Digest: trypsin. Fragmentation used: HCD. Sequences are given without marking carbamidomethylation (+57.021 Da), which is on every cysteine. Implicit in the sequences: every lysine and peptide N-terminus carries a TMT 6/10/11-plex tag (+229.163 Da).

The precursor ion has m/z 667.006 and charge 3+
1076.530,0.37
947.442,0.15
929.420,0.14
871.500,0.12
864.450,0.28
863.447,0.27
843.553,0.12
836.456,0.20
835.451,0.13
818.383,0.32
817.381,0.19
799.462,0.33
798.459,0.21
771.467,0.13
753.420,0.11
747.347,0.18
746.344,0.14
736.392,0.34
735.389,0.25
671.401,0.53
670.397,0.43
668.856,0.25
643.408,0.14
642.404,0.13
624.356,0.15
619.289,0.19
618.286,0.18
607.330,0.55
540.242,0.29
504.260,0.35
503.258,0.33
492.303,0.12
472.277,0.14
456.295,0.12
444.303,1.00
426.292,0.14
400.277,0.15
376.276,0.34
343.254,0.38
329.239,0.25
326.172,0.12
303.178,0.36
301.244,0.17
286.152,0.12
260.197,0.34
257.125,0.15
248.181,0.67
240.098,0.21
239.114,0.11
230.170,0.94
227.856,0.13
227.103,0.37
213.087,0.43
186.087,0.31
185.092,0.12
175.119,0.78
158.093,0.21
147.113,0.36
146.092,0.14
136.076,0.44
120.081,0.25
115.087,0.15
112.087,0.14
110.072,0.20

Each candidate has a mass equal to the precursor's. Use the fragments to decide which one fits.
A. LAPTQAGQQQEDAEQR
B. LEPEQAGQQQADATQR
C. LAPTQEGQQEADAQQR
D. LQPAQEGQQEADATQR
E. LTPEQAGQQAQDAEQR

Best fit: E

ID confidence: confident, 99%
Explained peaks: 112.087 is immonium R-NH3, 158.093 is y1-NH3, 175.119 is y1, 230.170 is cleaved tag, 257.125 is int(QAG), 286.152 is y2-NH3, 303.178 is y2, 343.254 is b1, 426.292 is b2-H2O, 444.303 is b2, 503.258 is y4, 618.286 is y5, 642.404 is a4, 670.397 is b4, 746.344 is y6, 798.459 is b5, 817.381 is y7